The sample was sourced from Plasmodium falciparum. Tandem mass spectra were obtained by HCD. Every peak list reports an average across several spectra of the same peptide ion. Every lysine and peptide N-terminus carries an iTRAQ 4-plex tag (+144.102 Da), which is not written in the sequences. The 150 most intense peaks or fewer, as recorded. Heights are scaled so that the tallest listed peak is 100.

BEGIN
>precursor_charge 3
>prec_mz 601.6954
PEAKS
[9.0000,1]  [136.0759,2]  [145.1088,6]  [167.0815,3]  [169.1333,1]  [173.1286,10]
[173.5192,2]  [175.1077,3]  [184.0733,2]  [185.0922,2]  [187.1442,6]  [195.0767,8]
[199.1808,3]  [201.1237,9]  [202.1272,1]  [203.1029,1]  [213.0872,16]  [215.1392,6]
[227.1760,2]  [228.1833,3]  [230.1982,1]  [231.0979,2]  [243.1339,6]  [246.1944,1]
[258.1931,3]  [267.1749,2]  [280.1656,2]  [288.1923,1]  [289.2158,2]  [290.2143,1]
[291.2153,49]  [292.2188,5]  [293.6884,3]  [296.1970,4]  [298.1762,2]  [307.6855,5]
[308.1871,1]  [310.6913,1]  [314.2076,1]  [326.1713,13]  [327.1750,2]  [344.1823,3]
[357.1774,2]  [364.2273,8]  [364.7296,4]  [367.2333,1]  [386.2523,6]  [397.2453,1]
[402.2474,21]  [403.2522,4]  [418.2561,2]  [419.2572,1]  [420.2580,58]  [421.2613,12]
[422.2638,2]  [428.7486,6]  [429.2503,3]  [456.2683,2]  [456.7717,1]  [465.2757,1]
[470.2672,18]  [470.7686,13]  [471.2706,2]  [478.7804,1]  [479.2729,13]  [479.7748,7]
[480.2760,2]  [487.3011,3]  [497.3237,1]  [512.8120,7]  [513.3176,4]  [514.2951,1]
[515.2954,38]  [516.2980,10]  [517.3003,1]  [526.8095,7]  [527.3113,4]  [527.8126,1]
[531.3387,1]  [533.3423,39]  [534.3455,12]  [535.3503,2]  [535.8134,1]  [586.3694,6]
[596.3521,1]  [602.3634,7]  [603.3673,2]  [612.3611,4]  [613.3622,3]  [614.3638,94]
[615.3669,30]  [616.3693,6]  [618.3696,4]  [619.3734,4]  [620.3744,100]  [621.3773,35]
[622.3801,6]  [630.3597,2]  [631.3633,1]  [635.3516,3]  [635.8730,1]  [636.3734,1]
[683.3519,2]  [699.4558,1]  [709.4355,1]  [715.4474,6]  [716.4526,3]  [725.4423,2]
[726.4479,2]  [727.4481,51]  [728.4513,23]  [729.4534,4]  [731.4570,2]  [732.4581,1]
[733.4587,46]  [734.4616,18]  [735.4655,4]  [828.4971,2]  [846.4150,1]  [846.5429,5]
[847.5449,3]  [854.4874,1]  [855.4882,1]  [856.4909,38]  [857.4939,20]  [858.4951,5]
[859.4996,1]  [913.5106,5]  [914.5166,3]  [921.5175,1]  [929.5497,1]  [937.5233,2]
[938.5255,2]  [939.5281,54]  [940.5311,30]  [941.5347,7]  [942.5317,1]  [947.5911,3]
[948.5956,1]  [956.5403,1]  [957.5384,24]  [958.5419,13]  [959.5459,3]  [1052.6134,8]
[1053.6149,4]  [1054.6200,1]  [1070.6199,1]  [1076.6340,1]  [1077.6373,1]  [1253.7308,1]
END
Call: LQEVIETLLSLEK
Posterior probability: 0.99
Other candidates: nothing close
Calculated monoisotopic mass: 1802.0645 Da | Matched intensity: 85% | Cleavages seen: 12 of 12 | Order taken from the database: none
Identified fragments: 620.3744 = y4; 614.3638 = b4; 420.2580 = y2; 939.5281 = b7-18; 727.4481 = b5; 291.2153 = y1; 733.4587 = y5; 533.3423 = y3; 856.4909 = b6; 515.2954 = b3; 621.3773 = y4 13C; 940.5311 = b7-18 13C; 615.3669 = b4 13C; 957.5384 = b7; 728.4513 = b5 13C; 402.2474 = y2-18; 857.4939 = b6 13C; 470.2672 = int(QEVI); 734.4616 = y5 13C; 213.0872 = int(ET-18); 958.5419 = b7 13C; 326.1713 = int(IET-18); 421.2613 = y2 13C; 534.3455 = y3 13C; 173.1286 = int(LS-28); 516.2980 = b3 13C; 201.1237 = int(LS); 1052.6134 = b8-18; 941.5347 = b7-18 13C2; 602.3634 = y4-18; 715.4474 = y5-18; 215.1392 = int(TL); 145.1088 = whole tag; 243.1339 = int(IE); 386.2523 = b2; 187.1442 = int(TL-28); 622.3801 = y4 13C2; 586.3694 = a4; 616.3693 = b4 13C2; 292.2188 = y1 13C; 858.4951 = b6 13C2; 846.5429 = y6; 1053.6149 = b8-18 13C; 403.2522 = y2-18 13C; 296.1970 = int(LLS-18); 735.4655 = y5 13C2; 729.4534 = b5 13C2; 947.5911 = y7; 959.5459 = b7 13C2; 199.1808 = int(LL-28); 487.3011 = a3; 716.4526 = y5-18 13C; 258.1931 = b1; 847.5449 = y6 13C; 344.1823 = int(IET); 267.1749 = y3^2; 327.1750 = int(IET-18) 13C; 471.2706 = int(QEVI) 13C; 231.0979 = int(ET); 227.1760 = int(LL); 357.1774 = int(QEV); 603.3673 = y4-18 13C; 535.3503 = y3 13C2; 828.4971 = a6; 422.2638 = y2 13C2; 948.5956 = y7 13C; 929.5497 = a7; 203.1029 = int(ET-28); 596.3521 = b4-18; 1070.6199 = b8; 699.4558 = a5; 517.3003 = b3 13C2; 1054.6200 = b8-18 13C2; 314.2076 = int(LLS); 367.2333 = y5^2; 230.1982 = a1; 202.1272 = int(LS) 13C; 1077.6373 = y8 13C; 942.5317 = b7-18 13C3; 310.6913 = y4^2; 859.4996 = b6 13C3; 1076.6340 = y8